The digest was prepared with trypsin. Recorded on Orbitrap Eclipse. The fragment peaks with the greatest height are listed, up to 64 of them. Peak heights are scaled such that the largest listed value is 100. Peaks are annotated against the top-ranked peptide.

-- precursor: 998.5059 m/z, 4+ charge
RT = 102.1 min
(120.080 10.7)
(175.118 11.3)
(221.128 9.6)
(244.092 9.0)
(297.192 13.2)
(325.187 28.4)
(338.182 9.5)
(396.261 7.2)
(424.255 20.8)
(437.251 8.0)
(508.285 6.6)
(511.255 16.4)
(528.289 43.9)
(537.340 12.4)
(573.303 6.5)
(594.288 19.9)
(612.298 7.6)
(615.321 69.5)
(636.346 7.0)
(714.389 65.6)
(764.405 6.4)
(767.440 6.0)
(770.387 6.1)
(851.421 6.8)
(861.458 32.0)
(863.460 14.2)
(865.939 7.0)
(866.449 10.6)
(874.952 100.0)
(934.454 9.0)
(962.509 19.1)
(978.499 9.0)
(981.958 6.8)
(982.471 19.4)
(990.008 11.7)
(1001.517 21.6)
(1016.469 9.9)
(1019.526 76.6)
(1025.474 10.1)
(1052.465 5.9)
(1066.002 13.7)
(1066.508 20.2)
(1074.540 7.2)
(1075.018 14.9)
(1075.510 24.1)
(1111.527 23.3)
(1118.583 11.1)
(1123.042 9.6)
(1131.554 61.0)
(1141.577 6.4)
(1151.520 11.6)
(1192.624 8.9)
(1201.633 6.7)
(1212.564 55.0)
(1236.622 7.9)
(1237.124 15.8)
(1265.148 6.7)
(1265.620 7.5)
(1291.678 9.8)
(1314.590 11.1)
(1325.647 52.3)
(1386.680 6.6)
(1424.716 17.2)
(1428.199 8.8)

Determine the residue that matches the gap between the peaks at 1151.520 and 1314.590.
The spacing comes out at 163.070. That corresponds to tyrosine (Y), residue mass 163.063.

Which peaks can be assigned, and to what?
120.080 Imm-F | 175.118 y1 | 244.092 b3 | 325.187 int PLGG | 437.251 int TVVH | 511.255 y5-NH3 | 528.289 y5 | 615.321 y6 | 714.389 y7 | 861.458 y8 | 962.509 y9 | 981.958 b18^2 | 1001.517 y10-H2O | 1016.469 b19-H2O^2 | 1019.526 y10 | 1025.474 b19^2 | 1052.465 b10 | 1066.002 b20-H2O^2 | 1066.508 b20-NH3^2 | 1075.018 b20^2 | 1075.510 b20^2 isotope | 1118.583 y11 | 1123.042 b21-NH3^2 | 1131.554 b21^2 | 1151.520 b11 | 1201.633 y12-H2O | 1236.622 b23^2 | 1237.124 b23^2 isotope | 1265.148 b24^2 | 1314.590 b12 | 1386.680 b27^2 | 1428.199 b28-H2O^2

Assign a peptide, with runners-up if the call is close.
  DGAQGC[Carbamidomethyl]NLVHVYPDTVVHSVIPLGGGETVGTFVSPGQAR, probability 90%

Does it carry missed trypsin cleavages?
None were missed.